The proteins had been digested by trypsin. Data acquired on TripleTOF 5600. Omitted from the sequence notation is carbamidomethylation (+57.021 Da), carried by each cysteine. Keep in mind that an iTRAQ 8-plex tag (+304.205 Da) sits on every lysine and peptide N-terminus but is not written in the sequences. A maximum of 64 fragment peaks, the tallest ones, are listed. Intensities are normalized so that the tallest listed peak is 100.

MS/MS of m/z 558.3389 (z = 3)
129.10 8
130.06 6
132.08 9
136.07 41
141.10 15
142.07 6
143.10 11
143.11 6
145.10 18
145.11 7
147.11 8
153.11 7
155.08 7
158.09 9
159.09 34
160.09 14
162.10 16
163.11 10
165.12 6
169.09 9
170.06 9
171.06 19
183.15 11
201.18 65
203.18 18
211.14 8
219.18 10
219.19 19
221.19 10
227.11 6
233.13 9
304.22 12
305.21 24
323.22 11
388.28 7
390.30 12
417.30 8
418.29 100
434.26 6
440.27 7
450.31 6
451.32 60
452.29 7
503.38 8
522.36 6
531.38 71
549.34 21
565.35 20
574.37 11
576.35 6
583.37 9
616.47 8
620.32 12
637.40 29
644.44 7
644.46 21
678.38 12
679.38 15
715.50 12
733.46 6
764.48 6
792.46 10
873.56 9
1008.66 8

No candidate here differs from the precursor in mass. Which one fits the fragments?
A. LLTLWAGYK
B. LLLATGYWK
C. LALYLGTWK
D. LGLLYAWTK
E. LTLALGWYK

Choice B (LLLATGYWK). Per candidate, the matched b and y ions number 3 for A, 7 for B, 3 for C, 2 for D and 3 for E.

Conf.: 90%
Explained peaks: {"136.07": "immonium Y", "159.09": "immonium W", "305.21": "whole tag", "390.30": "a1", "418.29": "b1", "451.32": "y1", "503.38": "a2", "531.38": "b2", "616.47": "a3", "637.40": "y2", "644.46": "b3", "715.50": "b4", "873.56": "b6"}